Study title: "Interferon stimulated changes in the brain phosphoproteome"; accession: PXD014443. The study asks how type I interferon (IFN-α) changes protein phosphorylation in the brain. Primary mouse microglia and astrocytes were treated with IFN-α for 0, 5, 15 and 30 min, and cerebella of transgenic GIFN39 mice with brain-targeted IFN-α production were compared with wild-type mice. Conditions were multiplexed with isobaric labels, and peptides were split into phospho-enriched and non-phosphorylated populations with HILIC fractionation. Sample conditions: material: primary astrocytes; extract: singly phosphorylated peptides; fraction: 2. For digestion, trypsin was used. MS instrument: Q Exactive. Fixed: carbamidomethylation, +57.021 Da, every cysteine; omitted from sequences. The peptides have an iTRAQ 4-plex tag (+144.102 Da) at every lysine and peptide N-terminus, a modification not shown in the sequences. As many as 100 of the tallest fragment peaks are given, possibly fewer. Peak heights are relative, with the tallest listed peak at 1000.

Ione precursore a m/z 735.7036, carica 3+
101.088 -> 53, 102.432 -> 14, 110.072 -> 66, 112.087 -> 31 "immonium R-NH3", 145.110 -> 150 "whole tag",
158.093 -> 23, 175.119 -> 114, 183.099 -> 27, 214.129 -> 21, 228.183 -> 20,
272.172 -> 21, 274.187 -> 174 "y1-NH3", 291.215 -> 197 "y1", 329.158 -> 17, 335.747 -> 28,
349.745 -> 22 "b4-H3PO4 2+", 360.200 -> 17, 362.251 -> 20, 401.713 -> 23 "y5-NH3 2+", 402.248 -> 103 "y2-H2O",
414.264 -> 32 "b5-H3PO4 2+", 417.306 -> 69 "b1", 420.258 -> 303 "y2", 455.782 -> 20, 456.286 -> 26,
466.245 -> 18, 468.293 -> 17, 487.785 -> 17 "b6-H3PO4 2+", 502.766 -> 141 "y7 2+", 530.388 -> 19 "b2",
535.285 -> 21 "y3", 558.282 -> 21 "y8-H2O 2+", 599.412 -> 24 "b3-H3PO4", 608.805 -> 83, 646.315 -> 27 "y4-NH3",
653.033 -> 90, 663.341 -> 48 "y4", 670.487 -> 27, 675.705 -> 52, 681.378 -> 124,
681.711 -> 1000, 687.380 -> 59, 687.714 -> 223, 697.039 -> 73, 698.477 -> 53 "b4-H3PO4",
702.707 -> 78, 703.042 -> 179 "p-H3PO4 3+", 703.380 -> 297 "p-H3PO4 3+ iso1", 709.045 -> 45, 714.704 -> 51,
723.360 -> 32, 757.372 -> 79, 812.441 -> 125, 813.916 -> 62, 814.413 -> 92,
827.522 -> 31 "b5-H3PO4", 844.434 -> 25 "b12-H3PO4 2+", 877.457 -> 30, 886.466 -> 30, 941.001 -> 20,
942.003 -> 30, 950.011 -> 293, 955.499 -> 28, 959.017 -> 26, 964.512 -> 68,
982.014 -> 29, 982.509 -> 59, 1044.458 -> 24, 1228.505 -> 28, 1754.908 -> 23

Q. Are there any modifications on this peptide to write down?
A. Yes. To be listed: phosphorylation on S3 and oxidation on M6.

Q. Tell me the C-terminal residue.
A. Lysine (K).

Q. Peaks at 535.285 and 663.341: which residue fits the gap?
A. Peak-to-peak difference 128.056; matches glutamine (Q), residue mass 128.059.

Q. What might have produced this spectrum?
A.
  KIS[+79.9663]VEM[+15.9949]EGQRQDEK | firm, 99%

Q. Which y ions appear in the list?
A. y1, y2, y3, y4 and y7.

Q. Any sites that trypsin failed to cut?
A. 2, after K1 and R10.